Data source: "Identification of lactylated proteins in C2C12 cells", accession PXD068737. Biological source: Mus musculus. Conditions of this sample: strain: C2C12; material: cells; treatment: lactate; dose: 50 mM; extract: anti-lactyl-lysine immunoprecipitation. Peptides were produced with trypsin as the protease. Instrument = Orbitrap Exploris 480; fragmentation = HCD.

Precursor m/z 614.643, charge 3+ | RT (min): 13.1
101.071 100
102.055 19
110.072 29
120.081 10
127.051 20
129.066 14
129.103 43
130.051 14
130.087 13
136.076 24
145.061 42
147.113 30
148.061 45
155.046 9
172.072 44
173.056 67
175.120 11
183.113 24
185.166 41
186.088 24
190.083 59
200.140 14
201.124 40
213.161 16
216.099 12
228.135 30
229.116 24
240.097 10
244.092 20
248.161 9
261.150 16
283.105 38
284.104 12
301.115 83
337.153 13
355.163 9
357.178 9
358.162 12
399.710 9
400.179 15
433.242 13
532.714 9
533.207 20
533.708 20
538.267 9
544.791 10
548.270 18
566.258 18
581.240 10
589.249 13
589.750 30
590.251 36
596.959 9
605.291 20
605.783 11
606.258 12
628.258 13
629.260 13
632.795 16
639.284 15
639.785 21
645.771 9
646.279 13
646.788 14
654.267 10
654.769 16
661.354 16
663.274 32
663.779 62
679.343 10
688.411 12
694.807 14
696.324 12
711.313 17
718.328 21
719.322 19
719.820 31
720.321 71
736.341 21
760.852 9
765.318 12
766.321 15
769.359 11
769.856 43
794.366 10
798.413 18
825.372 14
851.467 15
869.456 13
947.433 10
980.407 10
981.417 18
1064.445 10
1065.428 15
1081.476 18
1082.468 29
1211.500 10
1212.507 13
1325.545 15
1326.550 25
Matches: {"EQIHNNPGTYQQLATK": 0.90}
Modified residues: none
Monoisotopic mass: 1840.9068 Da
Share of listed intensity explained: 17%
Cleavages seen: 4 of 15
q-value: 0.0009
From protein: Leiomodin-3 (Lmod3, E9QA62)
Residues: 190-205
Neutral mass: 1840.907 Da
Order taken from the database: E1-N6, P7-T9, Y10-A14
Interpreted peaks: 101.071: imm Q; 129.103: y1-H2O; 147.113: y1; 110.072: imm H; 136.076: imm Y; 736.341: b6; 718.328: b6-H2O; 102.055: a1; 632.795: b11-H2O++; 851.467: y7; 130.087: y1-NH3; 544.791: y10-H2O++; 240.097: b2-H2O; 248.161: y2